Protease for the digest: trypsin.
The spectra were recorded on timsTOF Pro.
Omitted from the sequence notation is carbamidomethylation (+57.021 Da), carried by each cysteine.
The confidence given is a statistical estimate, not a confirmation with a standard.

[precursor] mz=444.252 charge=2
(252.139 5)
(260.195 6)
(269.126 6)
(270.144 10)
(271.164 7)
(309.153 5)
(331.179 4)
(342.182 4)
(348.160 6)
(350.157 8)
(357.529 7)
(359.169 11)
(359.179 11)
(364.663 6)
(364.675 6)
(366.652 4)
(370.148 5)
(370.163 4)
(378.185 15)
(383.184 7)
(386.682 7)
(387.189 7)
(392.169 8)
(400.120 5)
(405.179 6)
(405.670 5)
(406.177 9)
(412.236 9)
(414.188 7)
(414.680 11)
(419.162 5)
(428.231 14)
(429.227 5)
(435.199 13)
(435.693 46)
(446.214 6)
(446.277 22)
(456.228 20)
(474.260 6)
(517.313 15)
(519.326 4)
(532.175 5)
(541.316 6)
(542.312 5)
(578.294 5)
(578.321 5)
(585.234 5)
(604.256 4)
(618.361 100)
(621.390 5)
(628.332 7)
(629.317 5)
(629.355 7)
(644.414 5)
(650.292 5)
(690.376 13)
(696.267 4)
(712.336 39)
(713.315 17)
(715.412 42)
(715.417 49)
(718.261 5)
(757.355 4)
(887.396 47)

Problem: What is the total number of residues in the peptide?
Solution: Its length is 8 residues.

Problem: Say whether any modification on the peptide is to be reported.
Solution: Nope.

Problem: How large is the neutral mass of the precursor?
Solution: 886.489 Da [(m/z − 1.00728) × 2].

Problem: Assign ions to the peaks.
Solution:
* 260.20 = y2
* 446.28 = y3
* 517.31 = y4
* 618.36 = y5
* 715.41 = y6
* 270.14 = b3
* 252.14 = b3-H2O
* 359.17 = int TAW

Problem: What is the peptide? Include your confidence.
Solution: TAPTAWIK
Reliability: 98%

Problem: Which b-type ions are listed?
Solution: b3.